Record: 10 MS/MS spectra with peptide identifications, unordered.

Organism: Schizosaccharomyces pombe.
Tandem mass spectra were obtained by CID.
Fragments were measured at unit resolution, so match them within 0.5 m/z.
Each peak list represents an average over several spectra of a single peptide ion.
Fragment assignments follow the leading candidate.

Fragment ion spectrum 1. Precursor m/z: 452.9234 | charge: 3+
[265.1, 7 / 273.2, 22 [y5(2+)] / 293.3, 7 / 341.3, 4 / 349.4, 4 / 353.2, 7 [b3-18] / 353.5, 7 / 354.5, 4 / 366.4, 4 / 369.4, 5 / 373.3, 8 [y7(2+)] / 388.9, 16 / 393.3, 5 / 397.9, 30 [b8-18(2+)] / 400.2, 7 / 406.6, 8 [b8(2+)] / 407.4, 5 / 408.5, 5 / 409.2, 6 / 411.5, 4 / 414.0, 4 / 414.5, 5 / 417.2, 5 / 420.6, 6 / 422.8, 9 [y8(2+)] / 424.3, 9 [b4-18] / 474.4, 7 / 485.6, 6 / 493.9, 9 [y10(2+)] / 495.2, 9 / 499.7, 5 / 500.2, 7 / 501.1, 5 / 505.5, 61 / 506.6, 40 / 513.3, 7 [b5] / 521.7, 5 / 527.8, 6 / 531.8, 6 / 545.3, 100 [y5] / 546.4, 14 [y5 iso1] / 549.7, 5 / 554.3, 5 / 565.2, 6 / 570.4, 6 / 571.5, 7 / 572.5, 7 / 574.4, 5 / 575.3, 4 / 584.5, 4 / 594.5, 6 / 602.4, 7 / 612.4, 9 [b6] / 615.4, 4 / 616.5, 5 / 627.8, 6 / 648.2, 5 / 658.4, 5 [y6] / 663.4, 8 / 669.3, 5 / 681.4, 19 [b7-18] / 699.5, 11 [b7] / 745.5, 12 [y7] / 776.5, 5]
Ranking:
1. EIQAAVSIPVMAK (confidence 0.99)
Formula: C60H105N15O18S
Order not fixed by the main ion series: E1-Q3, P9-K13

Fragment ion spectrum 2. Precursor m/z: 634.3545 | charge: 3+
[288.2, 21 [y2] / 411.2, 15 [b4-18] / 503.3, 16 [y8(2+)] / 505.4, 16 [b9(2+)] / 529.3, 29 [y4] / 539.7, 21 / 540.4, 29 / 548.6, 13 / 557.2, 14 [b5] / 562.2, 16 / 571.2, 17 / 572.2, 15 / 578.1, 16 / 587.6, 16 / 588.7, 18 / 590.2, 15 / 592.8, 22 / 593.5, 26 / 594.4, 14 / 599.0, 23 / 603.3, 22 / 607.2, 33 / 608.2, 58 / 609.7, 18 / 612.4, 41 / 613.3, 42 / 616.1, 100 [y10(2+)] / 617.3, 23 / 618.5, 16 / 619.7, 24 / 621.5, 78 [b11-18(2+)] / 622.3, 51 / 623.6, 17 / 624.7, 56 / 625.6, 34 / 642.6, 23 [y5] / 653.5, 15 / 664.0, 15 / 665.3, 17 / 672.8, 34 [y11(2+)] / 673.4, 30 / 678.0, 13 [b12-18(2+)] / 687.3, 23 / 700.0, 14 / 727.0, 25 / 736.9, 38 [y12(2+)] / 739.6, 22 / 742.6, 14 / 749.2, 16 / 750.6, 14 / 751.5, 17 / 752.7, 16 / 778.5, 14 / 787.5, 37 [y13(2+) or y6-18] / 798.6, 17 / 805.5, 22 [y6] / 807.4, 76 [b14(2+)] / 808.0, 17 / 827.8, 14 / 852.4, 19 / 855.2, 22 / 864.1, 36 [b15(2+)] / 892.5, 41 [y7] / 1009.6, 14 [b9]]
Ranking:
1. EVVTQNPQLSYLQLLR (confidence 0.99)
Formula: C85H141N23O26
Order not fixed by the main ion series: E1-T4, P7-Q8, Q13-L14

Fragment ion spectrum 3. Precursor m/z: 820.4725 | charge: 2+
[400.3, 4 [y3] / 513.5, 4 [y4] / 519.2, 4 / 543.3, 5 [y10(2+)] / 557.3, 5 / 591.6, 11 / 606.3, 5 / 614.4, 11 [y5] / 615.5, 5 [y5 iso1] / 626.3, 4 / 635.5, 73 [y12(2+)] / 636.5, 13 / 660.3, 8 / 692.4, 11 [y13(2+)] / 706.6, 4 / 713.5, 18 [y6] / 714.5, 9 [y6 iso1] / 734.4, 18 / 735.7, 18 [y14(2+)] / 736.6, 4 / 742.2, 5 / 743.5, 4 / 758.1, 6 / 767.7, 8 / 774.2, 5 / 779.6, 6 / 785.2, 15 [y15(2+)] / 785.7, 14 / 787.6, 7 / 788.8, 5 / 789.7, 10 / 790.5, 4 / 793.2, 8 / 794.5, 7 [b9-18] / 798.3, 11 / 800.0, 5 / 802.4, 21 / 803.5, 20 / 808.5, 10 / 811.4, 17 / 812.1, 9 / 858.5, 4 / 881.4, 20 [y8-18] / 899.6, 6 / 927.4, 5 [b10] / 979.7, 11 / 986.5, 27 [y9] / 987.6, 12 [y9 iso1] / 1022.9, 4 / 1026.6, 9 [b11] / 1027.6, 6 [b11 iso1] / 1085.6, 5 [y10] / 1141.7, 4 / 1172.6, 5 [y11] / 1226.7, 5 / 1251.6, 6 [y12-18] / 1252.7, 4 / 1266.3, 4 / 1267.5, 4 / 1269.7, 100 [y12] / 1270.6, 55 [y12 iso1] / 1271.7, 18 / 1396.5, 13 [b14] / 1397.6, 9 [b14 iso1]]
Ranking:
1. AVSIPSVSADVTLRPK (confidence 0.99)
Formula: C72H126N20O23
Order not fixed by the main ion series: S8-D10, P15-K16

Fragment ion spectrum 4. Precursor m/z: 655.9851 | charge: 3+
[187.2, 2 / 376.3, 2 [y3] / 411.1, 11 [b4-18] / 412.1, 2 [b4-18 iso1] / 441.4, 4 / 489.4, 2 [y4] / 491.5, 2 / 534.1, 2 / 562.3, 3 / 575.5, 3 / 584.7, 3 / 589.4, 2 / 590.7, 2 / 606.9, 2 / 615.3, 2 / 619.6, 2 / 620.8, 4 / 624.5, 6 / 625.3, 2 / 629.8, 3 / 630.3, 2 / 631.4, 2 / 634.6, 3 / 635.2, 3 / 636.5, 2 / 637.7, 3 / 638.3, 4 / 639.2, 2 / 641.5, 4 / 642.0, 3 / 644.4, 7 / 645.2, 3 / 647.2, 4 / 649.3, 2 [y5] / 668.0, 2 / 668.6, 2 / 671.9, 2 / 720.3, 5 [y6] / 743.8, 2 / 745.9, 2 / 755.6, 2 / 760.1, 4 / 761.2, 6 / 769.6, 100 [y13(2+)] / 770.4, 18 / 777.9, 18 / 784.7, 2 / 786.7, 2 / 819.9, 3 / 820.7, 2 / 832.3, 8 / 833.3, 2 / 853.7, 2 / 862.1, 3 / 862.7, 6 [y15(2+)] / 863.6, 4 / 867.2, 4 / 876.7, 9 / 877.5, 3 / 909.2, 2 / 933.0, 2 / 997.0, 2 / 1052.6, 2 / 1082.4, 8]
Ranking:
1. EIGEPLFEAIM(+15.99)AC(+57.02)INSR (confidence 0.99)
Formula: C84H136N22O28S2
Order not fixed by the main ion series: E1-I2, G3-E4, P5-M11, N15-R17

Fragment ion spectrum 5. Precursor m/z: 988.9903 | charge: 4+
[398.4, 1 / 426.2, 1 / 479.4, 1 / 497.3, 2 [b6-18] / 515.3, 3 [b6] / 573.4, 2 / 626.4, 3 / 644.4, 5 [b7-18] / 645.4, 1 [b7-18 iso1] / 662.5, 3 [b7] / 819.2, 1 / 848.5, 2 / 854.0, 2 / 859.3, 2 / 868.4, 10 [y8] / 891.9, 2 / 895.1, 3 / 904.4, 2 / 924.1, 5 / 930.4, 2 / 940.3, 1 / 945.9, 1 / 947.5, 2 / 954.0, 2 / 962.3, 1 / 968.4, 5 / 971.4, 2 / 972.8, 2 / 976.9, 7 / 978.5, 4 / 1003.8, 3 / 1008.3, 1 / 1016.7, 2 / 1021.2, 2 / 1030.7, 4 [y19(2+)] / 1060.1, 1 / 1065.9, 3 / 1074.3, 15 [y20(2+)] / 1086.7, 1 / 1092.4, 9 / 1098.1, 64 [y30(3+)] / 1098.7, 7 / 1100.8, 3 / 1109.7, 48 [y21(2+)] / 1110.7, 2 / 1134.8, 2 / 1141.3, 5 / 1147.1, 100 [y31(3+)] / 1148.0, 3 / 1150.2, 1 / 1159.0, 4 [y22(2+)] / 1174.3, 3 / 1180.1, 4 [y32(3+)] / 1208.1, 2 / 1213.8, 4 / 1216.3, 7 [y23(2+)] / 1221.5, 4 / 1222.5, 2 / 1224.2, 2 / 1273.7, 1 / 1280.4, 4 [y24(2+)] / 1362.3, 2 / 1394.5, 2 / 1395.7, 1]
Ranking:
1. GASVTVFPFDYPIQNVASNYDGIFLTNGPGDPTHLTK (confidence 0.90)
Formula: C181H266N44O56
Order not fixed by the main ion series: G1-T5, P8-I13, N19-P29, G30-K37

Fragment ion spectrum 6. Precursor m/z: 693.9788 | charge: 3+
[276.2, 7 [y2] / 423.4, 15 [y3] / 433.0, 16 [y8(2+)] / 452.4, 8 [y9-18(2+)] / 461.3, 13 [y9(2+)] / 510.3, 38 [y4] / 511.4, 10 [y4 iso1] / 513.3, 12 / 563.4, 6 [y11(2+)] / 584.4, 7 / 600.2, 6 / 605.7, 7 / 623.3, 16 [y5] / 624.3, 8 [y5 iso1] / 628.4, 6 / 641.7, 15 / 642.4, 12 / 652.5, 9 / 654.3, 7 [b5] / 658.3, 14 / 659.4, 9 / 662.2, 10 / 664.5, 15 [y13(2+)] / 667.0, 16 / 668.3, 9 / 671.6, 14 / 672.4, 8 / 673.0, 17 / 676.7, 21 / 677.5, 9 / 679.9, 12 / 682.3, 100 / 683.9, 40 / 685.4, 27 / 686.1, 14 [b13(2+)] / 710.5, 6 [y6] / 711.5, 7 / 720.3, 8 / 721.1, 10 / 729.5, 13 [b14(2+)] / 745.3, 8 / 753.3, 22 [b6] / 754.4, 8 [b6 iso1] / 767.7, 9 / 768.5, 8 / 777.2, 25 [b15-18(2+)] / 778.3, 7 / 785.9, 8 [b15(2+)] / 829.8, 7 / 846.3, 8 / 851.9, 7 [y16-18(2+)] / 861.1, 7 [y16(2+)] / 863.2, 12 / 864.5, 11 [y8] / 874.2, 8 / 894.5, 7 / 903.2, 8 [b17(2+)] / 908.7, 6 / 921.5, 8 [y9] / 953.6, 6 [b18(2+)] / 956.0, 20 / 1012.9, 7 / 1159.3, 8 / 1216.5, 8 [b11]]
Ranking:
1. FVIM(+15.99)M(+15.99)VSDGM(+15.99)GPGSLSM(+15.99)TR (confidence 0.99)
Formula: C85H142N22O30S4
Order not fixed by the main ion series: F1-I3, S7-D8, G9-M10, P12-G13

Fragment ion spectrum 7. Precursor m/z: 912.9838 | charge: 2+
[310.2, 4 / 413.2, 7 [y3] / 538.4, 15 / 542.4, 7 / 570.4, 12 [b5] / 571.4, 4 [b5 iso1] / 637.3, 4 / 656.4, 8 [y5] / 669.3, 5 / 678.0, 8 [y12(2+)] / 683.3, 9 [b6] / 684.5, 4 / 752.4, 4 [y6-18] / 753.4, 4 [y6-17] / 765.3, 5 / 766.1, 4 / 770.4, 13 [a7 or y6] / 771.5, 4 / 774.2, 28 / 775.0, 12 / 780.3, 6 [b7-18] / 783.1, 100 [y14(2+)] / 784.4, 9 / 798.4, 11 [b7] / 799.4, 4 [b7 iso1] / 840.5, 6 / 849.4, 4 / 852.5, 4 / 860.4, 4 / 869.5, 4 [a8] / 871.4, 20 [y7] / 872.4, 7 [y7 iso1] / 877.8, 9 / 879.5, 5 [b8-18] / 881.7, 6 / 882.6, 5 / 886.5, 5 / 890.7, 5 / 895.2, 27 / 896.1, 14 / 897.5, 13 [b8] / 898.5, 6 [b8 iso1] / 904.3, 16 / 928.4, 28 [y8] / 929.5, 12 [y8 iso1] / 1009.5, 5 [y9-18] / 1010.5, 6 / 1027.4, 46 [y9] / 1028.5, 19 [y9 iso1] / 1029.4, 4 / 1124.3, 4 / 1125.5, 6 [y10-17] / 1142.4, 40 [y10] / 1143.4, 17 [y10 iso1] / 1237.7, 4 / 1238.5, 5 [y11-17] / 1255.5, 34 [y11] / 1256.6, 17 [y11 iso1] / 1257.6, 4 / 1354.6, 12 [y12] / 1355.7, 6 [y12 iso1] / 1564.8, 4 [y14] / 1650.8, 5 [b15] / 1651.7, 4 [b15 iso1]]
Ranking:
1. FLPIVLDVGTNNETHR (confidence 0.99)
Formula: C81H129N23O25
Order not fixed by the main ion series: F1-L2, P3-I4, T10-N11, N12-E13, T14-H15

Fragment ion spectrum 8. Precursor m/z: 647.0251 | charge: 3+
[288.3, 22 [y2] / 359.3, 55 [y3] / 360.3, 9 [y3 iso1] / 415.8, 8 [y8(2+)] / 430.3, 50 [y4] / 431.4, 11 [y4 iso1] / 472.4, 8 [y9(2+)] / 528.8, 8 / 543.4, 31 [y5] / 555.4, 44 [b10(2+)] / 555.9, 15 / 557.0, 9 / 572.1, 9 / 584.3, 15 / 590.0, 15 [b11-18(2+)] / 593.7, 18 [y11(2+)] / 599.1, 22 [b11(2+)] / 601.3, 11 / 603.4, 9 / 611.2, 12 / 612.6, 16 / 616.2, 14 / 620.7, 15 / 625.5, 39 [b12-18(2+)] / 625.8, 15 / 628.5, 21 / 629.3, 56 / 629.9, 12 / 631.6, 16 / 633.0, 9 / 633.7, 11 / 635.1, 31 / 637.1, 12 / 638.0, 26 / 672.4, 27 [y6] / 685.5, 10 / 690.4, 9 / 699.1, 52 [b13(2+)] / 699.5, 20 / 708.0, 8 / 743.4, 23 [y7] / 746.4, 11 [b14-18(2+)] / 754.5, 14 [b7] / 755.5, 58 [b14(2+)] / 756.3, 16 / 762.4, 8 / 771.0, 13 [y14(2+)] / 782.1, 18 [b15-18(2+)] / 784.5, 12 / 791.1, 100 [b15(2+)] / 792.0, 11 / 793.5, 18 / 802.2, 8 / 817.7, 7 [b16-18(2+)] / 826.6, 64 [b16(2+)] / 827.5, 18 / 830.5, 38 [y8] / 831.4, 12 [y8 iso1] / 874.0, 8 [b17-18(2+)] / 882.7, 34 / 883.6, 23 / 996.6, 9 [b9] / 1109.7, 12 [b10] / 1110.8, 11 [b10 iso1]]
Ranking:
1. EGLVQQVQNLSAELAALR (confidence 0.99)
Formula: C83H143N25O28
Order not fixed by the main ion series: E1-V4, Q5-V7, Q8-N9, L17-R18

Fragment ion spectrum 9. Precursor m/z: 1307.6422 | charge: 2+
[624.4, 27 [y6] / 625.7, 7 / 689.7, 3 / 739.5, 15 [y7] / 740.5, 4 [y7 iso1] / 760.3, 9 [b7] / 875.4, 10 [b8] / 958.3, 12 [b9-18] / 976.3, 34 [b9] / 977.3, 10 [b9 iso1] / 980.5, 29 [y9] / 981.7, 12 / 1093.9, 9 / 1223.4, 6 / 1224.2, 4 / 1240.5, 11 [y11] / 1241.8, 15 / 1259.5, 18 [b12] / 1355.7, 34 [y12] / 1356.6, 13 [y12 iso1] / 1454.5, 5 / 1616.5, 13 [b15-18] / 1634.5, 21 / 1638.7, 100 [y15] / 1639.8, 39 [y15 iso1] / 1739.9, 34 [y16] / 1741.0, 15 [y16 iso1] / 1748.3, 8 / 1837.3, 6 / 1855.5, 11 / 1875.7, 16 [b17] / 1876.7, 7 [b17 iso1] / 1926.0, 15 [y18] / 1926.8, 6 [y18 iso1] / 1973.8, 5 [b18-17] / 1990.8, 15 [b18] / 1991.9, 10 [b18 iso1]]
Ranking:
1. DIDESEADTPSVDFILQDPAVPIK (confidence 0.90)
Formula: C115H180N26O43
Order not fixed by the main ion series: D1-E6, P10-V12, F14-I15, L16-Q17, P19-K24

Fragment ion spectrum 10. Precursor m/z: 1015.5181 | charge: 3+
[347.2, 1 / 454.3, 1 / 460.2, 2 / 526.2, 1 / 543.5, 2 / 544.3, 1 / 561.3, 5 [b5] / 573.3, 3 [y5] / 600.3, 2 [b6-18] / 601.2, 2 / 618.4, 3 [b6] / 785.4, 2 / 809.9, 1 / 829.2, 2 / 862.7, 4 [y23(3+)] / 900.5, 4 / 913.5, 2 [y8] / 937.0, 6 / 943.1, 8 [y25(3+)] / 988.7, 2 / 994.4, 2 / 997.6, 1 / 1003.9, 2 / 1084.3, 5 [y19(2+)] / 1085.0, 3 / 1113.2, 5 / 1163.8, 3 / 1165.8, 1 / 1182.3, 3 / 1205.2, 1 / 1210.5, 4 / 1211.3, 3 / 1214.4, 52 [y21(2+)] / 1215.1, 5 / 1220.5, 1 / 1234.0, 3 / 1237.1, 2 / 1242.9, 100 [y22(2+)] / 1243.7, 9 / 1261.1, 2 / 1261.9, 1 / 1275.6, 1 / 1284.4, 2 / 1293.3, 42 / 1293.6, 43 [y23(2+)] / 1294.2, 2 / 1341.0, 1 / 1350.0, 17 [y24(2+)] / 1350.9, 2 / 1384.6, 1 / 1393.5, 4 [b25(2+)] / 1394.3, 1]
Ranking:
1. AFQITGPYNM(+15.99)QIILAQNPDKPDTPDLK (confidence 0.90)
Formula: C136H214N34O43S
Order not fixed by the main ion series: A1-F2, P7-Y8, N9-D19, K20-D22, T23-D25, L26-K27